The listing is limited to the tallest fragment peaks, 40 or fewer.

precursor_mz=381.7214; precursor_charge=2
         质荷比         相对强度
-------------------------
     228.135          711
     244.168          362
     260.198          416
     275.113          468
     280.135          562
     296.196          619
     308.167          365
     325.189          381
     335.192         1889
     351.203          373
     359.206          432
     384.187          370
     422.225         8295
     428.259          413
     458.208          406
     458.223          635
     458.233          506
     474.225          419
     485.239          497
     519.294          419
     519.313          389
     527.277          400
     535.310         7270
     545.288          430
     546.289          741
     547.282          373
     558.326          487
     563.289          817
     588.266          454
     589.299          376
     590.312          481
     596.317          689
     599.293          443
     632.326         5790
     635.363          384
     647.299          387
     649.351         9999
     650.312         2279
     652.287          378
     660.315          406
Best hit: LNISSTK
Confidence in the match: 0.98
Also possible: none in contention
Chemical formula: C32H59N9O12; Species: Phocaeicola dorei; Measured neutral mass: 761.428 Da
Ions assigned: 649.351: y6+ | 422.225: y4+ | 535.310: y5+ | 632.326: y6-NH3+ | 335.192: y3+ | 228.135: b2+

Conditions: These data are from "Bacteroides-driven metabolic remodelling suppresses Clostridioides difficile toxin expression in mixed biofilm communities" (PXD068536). Sample origin: Phocaeicola dorei CL02T00C15. Sample details: strain: CL02T00C15; medium: SAB+ broth. Proteolysis was carried out with trypsin. The mass spectrometer was timsTOF Pro.